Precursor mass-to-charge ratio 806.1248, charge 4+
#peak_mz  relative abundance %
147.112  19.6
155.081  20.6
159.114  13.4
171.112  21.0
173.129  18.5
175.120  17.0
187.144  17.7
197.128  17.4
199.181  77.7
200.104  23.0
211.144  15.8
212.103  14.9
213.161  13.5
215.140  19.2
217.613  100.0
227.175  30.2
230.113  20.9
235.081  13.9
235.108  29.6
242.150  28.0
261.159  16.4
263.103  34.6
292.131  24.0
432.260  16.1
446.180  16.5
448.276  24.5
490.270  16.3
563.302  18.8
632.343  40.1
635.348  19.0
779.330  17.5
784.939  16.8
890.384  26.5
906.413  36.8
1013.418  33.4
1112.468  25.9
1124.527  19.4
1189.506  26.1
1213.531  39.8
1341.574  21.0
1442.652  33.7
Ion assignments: {"y1": 147.112, "y4": 448.276, "y5": 563.302, "y8": 1013.418, "y10": 1213.531, "y12": 1442.652, "b7": 890.384, "b10-H2O": 1189.506, "int. GAA": 200.104, "int. IGA": 242.150}
Best candidate: GQFHEYQESTIGAAFLTQTVC(+119.00)LDDTTVK
Confidence: 40%
Not ruled out: nothing close
Neutral mass: 3220.470 Da

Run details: Derived from Homo sapiens. Sample conditions: material: cells; extract: streptavidin pull-down of biotinylated proteins. Protein digestion was performed with trypsin. The mass spectrometer was Q Exactive HF. Charge deconvolution was applied to those fragments whose charge was readable.